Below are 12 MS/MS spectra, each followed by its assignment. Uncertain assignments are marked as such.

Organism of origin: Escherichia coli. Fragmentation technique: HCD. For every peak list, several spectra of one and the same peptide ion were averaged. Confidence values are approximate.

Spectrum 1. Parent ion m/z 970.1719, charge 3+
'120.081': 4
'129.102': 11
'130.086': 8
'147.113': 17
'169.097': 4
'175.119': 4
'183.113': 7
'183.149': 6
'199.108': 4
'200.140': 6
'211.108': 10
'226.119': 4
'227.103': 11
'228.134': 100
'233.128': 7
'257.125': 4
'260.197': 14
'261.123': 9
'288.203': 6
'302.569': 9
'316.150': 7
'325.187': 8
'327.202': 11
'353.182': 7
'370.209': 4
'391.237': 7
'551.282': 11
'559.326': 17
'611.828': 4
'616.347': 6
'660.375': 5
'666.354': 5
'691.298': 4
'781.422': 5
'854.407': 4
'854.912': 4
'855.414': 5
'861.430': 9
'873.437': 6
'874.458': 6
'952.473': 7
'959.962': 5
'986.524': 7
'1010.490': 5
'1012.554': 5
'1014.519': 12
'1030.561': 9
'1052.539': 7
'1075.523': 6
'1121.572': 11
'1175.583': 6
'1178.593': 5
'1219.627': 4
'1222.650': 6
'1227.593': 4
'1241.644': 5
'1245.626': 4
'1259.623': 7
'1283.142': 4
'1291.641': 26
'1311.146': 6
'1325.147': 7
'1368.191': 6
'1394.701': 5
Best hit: LNVPENPIIPYIEGD[+43.9898]GIGVDVTPAMLK (0.90)
Chemical formula: C131H210N30O42S
Calculated monoisotopic mass: 2907.4940 Da
Explained intensity: 53%
Bonds covered: 8 of 26
From protein: Isocitrate dehydrogenase [NADP] (icd, P08200)
Order not fixed by the main ion series: L1-N2, P4-I17, G18-V21, P23-A24
Assigned peaks:
228.134: b2
147.113: y1
559.326: y5
260.197: y2
129.102: y1-H2O
551.282: internal PENPI
327.202: b3
227.103: internal PE
211.108: b2-NH3
1030.561: y10
861.430: y24³⁺
261.123: internal PY
130.086: y1-NH3
325.187: internal NPI
316.150: internal DVT
233.128: internal PY-CO
391.237: y3
200.140: a2
1012.554: y10-H2O
660.375: y6
199.108: internal TP
1283.142: y24-NH3²⁺
169.097: internal PA

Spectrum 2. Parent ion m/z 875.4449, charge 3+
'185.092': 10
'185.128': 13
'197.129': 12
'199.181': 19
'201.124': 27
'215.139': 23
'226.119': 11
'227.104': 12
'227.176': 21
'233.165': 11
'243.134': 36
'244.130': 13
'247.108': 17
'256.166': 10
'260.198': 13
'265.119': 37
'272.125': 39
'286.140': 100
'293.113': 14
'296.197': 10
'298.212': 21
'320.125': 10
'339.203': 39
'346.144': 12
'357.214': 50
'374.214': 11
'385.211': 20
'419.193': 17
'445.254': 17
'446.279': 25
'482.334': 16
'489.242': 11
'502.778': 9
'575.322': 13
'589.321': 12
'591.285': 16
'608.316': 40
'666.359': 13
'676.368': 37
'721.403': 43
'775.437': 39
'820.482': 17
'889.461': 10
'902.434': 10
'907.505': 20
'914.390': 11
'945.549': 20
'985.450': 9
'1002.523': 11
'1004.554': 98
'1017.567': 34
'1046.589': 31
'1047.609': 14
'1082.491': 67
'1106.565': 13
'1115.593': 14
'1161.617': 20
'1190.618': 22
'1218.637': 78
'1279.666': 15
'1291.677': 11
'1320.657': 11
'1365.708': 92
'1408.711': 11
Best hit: LDLQNGRIDSVF[+47.9847]GDTAVVTEWLK (0.90)
Chemical formula: C115H182N30O40
Calculated monoisotopic mass: 2623.3130 Da
Explained intensity: 20%
Bonds covered: 9 of 22
Order not fixed by the main ion series: L1-F12, A16-V17, L22-K23
Assigned peaks:
1218.637: y11
775.437: y6
676.368: y5
1046.589: y9
201.124: a2
446.279: y3
945.549: y8
1161.617: y10
1047.609: y9 isotope
575.322: y4
260.198: y2

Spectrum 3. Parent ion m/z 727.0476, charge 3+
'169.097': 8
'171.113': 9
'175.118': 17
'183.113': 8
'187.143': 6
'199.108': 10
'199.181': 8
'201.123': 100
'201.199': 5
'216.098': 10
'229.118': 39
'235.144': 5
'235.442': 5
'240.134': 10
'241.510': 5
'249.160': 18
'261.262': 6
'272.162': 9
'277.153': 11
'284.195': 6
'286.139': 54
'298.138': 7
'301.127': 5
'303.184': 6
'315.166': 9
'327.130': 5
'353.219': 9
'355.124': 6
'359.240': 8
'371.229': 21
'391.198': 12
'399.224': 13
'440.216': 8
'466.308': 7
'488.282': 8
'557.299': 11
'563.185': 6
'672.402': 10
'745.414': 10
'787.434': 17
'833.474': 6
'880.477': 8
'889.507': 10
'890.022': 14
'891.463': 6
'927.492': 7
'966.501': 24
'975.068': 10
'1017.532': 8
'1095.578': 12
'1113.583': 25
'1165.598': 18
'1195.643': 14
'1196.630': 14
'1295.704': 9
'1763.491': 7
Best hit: IYYVQVEGIPTEDALEALR (0.90)
Chemical formula: C99H155N23O32
Calculated monoisotopic mass: 2178.1208 Da
Explained intensity: 14%
Bonds covered: 7 of 18
Order not fixed by the main ion series: I1-Y2, V4-E12, A14-L15, A17-L18
Assigned peaks:
249.160: a2
175.118: y1
787.434: y7
277.153: b2
672.402: y6
440.216: b3
359.240: y3
488.282: y4

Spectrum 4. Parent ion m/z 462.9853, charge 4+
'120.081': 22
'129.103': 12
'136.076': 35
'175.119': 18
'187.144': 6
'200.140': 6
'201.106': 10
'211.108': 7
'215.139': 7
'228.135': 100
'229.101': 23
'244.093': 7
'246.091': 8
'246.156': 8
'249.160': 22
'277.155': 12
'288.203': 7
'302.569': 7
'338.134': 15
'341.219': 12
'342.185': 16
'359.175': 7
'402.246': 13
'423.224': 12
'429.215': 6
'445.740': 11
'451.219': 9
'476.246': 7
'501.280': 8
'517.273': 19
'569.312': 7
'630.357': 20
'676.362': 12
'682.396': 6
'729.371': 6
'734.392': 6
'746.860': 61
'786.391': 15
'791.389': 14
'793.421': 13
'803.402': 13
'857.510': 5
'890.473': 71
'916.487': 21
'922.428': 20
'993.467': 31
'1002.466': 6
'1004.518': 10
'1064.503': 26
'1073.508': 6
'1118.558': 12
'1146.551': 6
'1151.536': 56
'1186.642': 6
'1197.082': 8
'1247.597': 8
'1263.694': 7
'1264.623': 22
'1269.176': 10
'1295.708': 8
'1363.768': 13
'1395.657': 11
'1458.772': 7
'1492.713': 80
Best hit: LNIPM[+15.9949]LSAAMDTVTEAR (0.85); or LNIPMLSAAM[+15.9949]DTVTEAR (0.15)
Same sequence; the site is what is uncertain.
Chemical formula: C77H133N21O27S2
Calculated monoisotopic mass: 1847.9121 Da
Explained intensity: 32%
Bonds covered: 12 of 16
From protein: Inosine-5'-monophosphate dehydrogenase (guaB, P0ADG7)
Order not fixed by the main ion series: L1-N2, P4-M5, T12-V13, T14-E15
Assigned peaks, assuming the first:
228.135: b2
1151.536: y11
993.467: y9
1064.503: y10
1264.623: y12
922.428: y8
175.119: y1
791.389: y7
341.219: b3
676.362: y6
1247.597: y12-NH3
246.156: y2
211.108: b2-NH3
476.246: y4
200.140: a2

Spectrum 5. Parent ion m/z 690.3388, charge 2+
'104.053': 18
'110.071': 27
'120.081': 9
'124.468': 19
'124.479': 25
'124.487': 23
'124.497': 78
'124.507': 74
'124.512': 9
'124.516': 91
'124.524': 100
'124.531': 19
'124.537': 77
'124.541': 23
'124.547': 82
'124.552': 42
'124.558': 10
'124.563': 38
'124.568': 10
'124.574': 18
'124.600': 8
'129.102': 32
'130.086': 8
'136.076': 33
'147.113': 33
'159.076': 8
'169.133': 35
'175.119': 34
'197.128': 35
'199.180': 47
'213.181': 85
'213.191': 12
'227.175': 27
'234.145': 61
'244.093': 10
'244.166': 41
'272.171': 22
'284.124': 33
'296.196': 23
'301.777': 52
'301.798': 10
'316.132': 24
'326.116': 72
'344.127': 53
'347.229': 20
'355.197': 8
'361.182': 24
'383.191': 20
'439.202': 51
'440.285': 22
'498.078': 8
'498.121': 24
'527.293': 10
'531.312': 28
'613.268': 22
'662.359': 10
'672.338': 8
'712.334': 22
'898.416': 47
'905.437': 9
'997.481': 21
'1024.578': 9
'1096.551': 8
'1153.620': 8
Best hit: DAPVVWVHDGER (0.90)
Chemical formula: C61H90N18O19
Calculated monoisotopic mass: 1378.6630 Da
Explained intensity: 14%
Bonds covered: 7 of 11
From protein: Molybdenum cofactor guanylyltransferase (mobA, P32173)
Order not fixed by the main ion series: D1-P3, H8-D9, G10-E11
Assigned peaks:
898.416: y7
175.119: y1
284.124: b3
110.071: H immonium
361.182: y3
712.334: y6
613.268: y5
997.481: y8
383.191: b4
1096.551: y9
159.076: a2
355.197: a4

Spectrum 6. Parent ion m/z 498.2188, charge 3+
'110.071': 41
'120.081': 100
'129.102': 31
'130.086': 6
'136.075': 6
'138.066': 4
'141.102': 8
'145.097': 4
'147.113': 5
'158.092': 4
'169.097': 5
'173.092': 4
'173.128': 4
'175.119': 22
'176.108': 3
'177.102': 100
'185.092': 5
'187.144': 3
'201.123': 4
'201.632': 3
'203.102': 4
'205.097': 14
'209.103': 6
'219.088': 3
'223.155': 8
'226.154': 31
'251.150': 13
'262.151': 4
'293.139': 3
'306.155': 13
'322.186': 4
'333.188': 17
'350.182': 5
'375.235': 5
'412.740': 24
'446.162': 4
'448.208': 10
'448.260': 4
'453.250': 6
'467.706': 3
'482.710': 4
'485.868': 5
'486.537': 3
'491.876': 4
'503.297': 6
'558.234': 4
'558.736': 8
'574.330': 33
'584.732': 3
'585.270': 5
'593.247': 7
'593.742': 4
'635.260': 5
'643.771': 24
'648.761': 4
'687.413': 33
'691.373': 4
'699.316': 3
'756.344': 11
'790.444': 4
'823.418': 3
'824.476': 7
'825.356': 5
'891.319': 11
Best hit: GFTCPKCGNHDASR (0.99)
Chemical formula: C60H93N21O20S2
Calculated monoisotopic mass: 1491.6347 Da
Explained intensity: 49%
Bonds covered: 8 of 13
From protein: Anaerobic ribonucleoside-triphosphate reductase (nrdD, P28903)
Order not fixed by the main ion series: G1-F2, T3-C7
Assigned peaks:
177.102: a2
120.081: F immonium
110.071: H immonium
226.154: internal PK
175.119: y1
333.188: y3
205.097: b2
756.344: y7
448.208: y4
585.270: y5
158.092: y1-NH3
262.151: y2
699.316: y6
293.139: y5²⁺

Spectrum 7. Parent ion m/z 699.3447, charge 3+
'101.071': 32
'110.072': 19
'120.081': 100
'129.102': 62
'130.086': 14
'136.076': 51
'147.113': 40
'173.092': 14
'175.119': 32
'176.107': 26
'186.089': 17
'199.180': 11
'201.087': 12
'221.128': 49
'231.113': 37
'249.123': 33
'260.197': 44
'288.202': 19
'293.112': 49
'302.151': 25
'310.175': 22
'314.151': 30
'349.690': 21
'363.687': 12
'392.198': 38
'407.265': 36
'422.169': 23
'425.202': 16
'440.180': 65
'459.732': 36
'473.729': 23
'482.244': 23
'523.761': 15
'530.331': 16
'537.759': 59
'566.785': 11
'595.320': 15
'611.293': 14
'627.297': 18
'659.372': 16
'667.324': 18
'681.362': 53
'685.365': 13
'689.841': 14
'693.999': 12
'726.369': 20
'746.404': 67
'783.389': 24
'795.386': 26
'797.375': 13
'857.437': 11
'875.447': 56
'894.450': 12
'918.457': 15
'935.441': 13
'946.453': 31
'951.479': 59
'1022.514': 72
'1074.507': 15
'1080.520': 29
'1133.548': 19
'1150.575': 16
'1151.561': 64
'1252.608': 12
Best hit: FREHGVGYQFESEEIIR (0.99)
Chemical formula: C94H138N26O29
Calculated monoisotopic mass: 2095.0123 Da
Explained intensity: 44%
Bonds covered: 11 of 16
Order not fixed by the main ion series: F1-G5, E14-I15
Assigned peaks:
120.081: F immonium
1022.514: y8
746.404: y6
537.759: b9²⁺
875.447: y7
136.076: Y immonium
392.198: b7²⁺
101.071: Q immonium
175.119: y1
946.453: b8
314.151: b5²⁺
783.389: b7
473.729: b8²⁺
726.369: b6
110.072: H immonium
1133.548: y9-NH3
288.202: y2
627.297: b5
530.331: y4
659.372: y5
1150.575: y9
918.457: a8
1074.507: b9
611.293: b10²⁺
363.687: b6²⁺
566.785: y9-H2O²⁺
857.437: y7-H2O

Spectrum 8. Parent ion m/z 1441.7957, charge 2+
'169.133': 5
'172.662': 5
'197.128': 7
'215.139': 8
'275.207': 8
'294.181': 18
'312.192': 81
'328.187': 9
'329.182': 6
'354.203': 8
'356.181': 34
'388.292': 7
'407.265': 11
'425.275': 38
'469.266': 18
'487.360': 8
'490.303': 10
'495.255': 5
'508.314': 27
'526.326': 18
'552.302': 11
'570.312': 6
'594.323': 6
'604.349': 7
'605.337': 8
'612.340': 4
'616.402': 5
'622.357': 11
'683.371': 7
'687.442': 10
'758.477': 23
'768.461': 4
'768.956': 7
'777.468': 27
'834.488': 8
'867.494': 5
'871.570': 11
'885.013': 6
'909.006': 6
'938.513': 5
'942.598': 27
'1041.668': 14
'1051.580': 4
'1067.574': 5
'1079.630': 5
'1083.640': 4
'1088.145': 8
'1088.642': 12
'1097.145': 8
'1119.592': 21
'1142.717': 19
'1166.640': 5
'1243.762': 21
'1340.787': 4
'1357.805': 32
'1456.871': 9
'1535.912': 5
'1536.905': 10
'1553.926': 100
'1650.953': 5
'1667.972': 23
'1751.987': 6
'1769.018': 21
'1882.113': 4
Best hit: TC[+57.0215]PKAC[+57.0215]IGIITNPVNTTVAIAAEVLKK (0.99)
Chemical formula: C126H220N34O38S2
Calculated monoisotopic mass: 2881.5769 Da
Explained intensity: 51%
Bonds covered: 16 of 26
From protein: Malate dehydrogenase (mdh, P61889)
Order not fixed by the main ion series: T1-I9, A19-I20
Assigned peaks:
1553.926: y15
1357.805: y13
942.598: y9
777.468: y15²⁺
1667.972: y16
758.477: y7
1769.018: y17
1243.762: y12
1142.717: y11
1041.668: y10
1536.905: y15-NH3
687.442: y6
1456.871: y14
834.488: y16²⁺
487.360: y4
215.139: internal IT
275.207: y2
388.292: y3
768.956: y15-NH3²⁺
197.128: internal PV
570.312: internal PKAC[+57.0215]I
1751.987: y17-NH3
329.182: internal ITN
885.013: y17²⁺
616.402: y5
169.133: internal PV-CO
1650.953: y16-NH3
1535.912: y15-H2O
1340.787: y13-NH3
768.461: y15-H2O²⁺
1882.113: y18
612.340: internal PVNTTV

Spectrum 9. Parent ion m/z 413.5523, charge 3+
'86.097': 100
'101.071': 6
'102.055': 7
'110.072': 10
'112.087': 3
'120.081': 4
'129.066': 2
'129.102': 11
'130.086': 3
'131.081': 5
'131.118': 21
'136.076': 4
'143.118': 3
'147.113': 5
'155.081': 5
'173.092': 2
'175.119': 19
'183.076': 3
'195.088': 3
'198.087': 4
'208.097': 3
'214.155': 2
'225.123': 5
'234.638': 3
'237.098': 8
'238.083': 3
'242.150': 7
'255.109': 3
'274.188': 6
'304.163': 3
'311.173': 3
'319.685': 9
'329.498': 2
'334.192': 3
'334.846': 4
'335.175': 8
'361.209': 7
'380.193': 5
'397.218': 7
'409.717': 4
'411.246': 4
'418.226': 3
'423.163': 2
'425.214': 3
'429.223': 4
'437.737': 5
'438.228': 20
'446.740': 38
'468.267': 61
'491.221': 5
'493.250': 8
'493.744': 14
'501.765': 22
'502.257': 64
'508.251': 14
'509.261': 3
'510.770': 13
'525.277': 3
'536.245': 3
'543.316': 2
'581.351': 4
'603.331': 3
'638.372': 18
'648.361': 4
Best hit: LQGNM[+57.0215]GIGHVR (0.98)
Chemical formula: C51H87N19O15S
Calculated monoisotopic mass: 1237.6350 Da
Explained intensity: 39%
Bonds covered: 7 of 10
From protein: Amidophosphoribosyltransferase (purF, P0AG16)
Order not fixed by the main ion series: L1-Q2, G3-M5
Assigned peaks:
86.097: L/I immonium
468.267: y4
175.119: y1
638.372: y6
110.072: H immonium
242.150: b2
101.071: Q immonium
274.188: y2
225.123: b2-NH3
581.351: y5
411.246: y3
311.173: y6-NH3²⁺
234.638: y4²⁺
112.087: R-NH3 immonium
214.155: a2

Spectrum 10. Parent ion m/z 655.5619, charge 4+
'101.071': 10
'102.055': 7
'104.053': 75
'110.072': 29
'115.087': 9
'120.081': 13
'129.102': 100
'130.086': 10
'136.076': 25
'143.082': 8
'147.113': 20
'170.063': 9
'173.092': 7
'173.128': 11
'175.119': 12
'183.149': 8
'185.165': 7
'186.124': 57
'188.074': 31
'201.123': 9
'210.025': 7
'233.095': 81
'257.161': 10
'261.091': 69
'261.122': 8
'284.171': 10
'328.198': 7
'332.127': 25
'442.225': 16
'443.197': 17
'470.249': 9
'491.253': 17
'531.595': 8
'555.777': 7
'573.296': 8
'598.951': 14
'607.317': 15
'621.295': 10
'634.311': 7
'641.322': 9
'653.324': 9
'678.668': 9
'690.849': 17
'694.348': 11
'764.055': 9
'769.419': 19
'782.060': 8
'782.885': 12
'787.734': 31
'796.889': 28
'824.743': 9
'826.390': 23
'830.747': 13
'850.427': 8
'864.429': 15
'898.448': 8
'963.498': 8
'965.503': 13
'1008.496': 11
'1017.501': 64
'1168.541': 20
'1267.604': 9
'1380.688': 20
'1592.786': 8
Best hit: ADAGIQLGEHGYHNTSAMLSVEYR (0.60); or something unlisted (0.40)
Assigned peaks:
104.053: M immonium
110.072: H immonium
136.076: Y immonium
826.390: b16²⁺
175.119: y1
782.885: b15²⁺
101.071: Q immonium
653.324: y5
102.055: E immonium

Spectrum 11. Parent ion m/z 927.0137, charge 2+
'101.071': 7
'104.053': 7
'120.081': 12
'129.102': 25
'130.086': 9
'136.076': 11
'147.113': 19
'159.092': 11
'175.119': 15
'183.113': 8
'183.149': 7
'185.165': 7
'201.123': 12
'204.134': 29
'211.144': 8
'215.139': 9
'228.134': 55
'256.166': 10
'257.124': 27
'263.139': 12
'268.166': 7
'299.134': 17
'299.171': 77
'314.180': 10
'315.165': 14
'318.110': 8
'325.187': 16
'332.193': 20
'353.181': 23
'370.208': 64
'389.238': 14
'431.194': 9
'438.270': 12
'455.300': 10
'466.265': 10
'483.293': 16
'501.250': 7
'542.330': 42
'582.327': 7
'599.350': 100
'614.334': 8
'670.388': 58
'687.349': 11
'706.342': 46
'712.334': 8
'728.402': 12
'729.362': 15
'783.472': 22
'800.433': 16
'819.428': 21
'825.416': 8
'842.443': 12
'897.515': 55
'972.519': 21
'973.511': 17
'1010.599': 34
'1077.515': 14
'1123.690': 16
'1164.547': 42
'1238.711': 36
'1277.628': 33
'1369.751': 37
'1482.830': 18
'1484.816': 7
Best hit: LN[+0.9840]AALMDLINLAGPLQGK (0.75); or LNAALMDLIN[+0.9840]LAGPLQGK (0.25)
Same sequence; the site is what is uncertain.
Assigned peaks, assuming the first:
599.350: y6
299.171: internal NLA
670.388: y7
228.134: internal IN
897.515: y9
542.330: y5
1369.751: y13
1238.711: y12
1010.599: y10
204.134: y2
129.102: y1-H2O
353.181: b4-H2O
783.472: y8
332.193: y3
147.113: y1
1482.830: y14
1123.690: y11
315.165: y3-NH3
201.123: a2
256.166: internal AAL
466.265: b5-H2O
314.180: y3-H2O
431.194: internal ALMD
130.086: y1-NH3
825.416: b8-H2O
712.334: b7-H2O
211.144: internal PL
101.071: Q immonium
104.053: M immonium
183.149: internal PL-CO
268.166: internal GPL
582.327: y6-NH3

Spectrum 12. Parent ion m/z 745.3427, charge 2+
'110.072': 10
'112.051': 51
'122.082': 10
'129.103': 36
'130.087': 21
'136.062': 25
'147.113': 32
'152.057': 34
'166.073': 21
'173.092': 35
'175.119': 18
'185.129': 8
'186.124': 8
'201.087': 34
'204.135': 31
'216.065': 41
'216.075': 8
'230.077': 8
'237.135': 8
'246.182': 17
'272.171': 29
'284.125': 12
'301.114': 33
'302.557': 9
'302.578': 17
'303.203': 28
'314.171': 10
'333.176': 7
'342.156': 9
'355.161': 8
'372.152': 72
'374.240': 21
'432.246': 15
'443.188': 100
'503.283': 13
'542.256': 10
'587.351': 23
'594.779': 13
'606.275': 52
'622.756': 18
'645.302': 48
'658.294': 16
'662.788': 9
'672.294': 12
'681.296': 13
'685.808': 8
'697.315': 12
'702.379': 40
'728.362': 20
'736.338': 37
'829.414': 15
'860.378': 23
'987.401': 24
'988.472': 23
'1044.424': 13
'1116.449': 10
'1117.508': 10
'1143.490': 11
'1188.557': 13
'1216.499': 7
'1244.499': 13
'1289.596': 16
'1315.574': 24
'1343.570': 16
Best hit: AETAEKYGDEQVK with a sodium ion in place of a proton (+21.982 Da); the site is not settled (0.99)
From protein: 2,3-bisphosphoglycerate-dependent phosphoglycerate mutase (gpmA, P62707)
Assigned peaks:
645.302: y11²⁺
736.338: precursor-H2O²⁺
129.103: y1-H2O
173.092: a2
201.087: b2
147.113: y1
1315.574: a12
987.401: b9
988.472: y8
860.378: y7
374.240: y3
130.087: y1-NH3
622.756: b11²⁺
246.182: y2
1343.570: b12
1289.596: y11
1188.557: y10
503.283: y4
594.779: y10²⁺
1244.499: b11
697.315: y6
284.125: b3-H2O
672.294: b12²⁺
1117.508: y9
1116.449: b10
355.161: b4-H2O
1216.499: a11